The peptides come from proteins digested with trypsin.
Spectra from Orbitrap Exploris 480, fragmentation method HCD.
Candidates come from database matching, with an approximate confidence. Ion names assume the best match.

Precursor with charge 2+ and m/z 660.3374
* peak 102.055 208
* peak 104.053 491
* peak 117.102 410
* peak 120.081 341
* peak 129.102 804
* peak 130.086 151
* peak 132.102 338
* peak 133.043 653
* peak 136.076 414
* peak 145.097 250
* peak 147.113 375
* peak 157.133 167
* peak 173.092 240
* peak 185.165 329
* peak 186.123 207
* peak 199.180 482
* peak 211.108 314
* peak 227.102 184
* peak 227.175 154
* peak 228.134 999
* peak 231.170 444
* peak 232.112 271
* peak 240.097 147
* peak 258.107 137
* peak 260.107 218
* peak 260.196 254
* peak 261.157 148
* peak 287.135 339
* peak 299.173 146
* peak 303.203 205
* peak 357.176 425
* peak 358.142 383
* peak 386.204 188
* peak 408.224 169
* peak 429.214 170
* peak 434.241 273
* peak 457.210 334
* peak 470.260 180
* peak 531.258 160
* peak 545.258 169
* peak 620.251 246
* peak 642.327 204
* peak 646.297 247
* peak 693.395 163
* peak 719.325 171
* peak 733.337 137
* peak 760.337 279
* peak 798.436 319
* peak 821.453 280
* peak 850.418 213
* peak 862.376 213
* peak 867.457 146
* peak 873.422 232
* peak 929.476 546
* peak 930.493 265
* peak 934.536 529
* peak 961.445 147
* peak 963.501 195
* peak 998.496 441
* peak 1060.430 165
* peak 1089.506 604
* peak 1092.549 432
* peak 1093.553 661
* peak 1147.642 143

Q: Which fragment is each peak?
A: 102.055 = imm E | 104.053 = imm M | 132.102 = y1+ | 133.043 = imm C(cam) | 211.108 = b2-NH3+ | 228.134 = b2+ | 231.170 = y2+ | 357.176 = b3+ | 470.260 = b4+ | 545.258 = b9++ | 798.436 = b7+ | 850.418 = y7+ | 929.476 = b8+ | 963.501 = y8+ | 1089.506 = b9+ | 1092.549 = y9+

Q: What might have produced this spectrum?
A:
1. VQELKEAMC(+57.02)VI (confidence 0.99)
Probable co-eluting peptide: TANVIQSVVFNK/2 at m/z 660.37, with 147.113 = y1+ | 173.092 = b2+ | 261.157 = y2+ | 287.135 = b3+ | 386.204 = b4+ | 408.224 = y3+ | 693.395 = y6+ | 821.453 = y7+ | 934.536 = y8+ | 1147.642 = y10+